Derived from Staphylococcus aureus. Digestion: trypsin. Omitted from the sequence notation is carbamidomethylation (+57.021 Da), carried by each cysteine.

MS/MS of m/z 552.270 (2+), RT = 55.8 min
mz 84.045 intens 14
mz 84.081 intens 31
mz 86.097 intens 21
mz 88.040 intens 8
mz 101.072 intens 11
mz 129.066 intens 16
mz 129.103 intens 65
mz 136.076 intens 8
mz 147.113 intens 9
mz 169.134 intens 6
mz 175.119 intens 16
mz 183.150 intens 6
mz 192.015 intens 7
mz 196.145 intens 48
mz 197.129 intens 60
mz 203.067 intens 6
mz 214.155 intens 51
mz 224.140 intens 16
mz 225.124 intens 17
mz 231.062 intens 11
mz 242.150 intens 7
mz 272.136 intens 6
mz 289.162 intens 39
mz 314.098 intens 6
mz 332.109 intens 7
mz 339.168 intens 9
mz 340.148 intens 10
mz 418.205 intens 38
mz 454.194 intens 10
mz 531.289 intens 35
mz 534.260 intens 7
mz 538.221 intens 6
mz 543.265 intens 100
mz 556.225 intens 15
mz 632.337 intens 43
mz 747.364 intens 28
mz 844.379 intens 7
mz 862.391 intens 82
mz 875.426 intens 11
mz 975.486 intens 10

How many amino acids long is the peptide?
Its length is 9 residues.

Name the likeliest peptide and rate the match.
QIDDTLENR
Estimated confidence: 99%

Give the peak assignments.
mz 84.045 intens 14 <E-H2O immonium>
mz 84.081 intens 31 <?>
mz 86.097 intens 21 <L/I immonium>
mz 88.040 intens 8 <D immonium>
mz 101.072 intens 11 <a1>
mz 129.066 intens 16 <?>
mz 129.103 intens 65 <?>
mz 136.076 intens 8 <?>
mz 147.113 intens 9 <?>
mz 169.134 intens 6 <?>
mz 175.119 intens 16 <y1>
mz 183.150 intens 6 <?>
mz 192.015 intens 7 <?>
mz 196.145 intens 48 <?>
mz 197.129 intens 60 <?>
mz 203.067 intens 6 <internal DD-CO>
mz 214.155 intens 51 <a2>
mz 224.140 intens 16 <b2-H2O>
mz 225.124 intens 17 <b2-NH3>
mz 231.062 intens 11 <internal DD>
mz 242.150 intens 7 <b2>
mz 272.136 intens 6 <y2-NH3>
mz 289.162 intens 39 <y2>
mz 314.098 intens 6 <internal DDT-H2O>
mz 332.109 intens 7 <internal DDT>
mz 339.168 intens 9 <b3-H2O>
mz 340.148 intens 10 <b3-NH3>
mz 418.205 intens 38 <y3>
mz 454.194 intens 10 <b4-H2O>
mz 531.289 intens 35 <y4>
mz 534.260 intens 7 <?>
mz 538.221 intens 6 <?>
mz 543.265 intens 100 <p-H2O++>
mz 556.225 intens 15 <b5-NH3>
mz 632.337 intens 43 <y5>
mz 747.364 intens 28 <y6>
mz 844.379 intens 7 <y7-H2O>
mz 862.391 intens 82 <y7>
mz 875.426 intens 11 <?>
mz 975.486 intens 10 <?>

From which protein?
RNA-binding protein (SALFYP88_02164, A0A6J9USS2), residues 35 to 43 (other genes whose proteins hold it: 3).

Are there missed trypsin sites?
Zero.

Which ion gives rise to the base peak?
Peak at m/z 543.265, assigned p-H2O++: the whole peptide after loss of water.

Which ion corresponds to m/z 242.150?
For m/z 242.150, the assignment is b2: the first 2 residues (QI), charge 1+.